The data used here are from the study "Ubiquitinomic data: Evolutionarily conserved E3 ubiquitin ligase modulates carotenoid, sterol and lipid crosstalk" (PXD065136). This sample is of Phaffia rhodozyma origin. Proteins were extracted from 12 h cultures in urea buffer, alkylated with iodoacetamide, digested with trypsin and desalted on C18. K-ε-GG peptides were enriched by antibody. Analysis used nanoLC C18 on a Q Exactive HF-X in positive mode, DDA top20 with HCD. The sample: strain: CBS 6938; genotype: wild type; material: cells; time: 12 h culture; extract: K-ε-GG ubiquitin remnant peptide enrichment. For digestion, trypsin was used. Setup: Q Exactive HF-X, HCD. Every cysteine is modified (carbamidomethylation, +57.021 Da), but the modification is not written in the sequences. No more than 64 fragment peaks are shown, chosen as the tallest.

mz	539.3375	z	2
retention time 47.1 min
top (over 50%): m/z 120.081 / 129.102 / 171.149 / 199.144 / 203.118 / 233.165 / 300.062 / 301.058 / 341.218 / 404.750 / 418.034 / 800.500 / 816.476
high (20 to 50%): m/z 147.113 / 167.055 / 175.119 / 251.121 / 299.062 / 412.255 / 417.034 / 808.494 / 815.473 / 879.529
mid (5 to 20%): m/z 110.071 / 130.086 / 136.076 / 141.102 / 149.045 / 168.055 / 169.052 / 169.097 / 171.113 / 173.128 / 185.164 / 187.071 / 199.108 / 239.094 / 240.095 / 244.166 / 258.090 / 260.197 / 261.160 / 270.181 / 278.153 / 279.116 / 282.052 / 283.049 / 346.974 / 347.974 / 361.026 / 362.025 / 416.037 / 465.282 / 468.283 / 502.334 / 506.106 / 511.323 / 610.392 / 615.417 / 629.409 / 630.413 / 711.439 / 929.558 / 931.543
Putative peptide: VVAPTVVAPPK [99%]
PTMs: none; Chemical formula: C51H88N12O13; Monoisotopic mass: 1076.6594 Da; Error: +1.0 ppm; Matched intensity: 34%; Source protein: Eukaryotic translation initiation factor 3 30 kDa subunit (A0A0F7SL80); Protein's organism: Phaffia rhodozyma; Precursor neutral mass: 1076.660 Da
Matched peaks: y1-H2O (129.102), y1-NH3 (130.086), y1 (147.113), a2 (171.149), b2 (199.144), y2 (244.166), b3 (270.181), y3 (341.218), y8(2+) (404.750), y4 (412.255), b5 (468.283), y5 (511.323), y6 (610.392), y7 (711.439), y8 (808.494), y9 (879.529)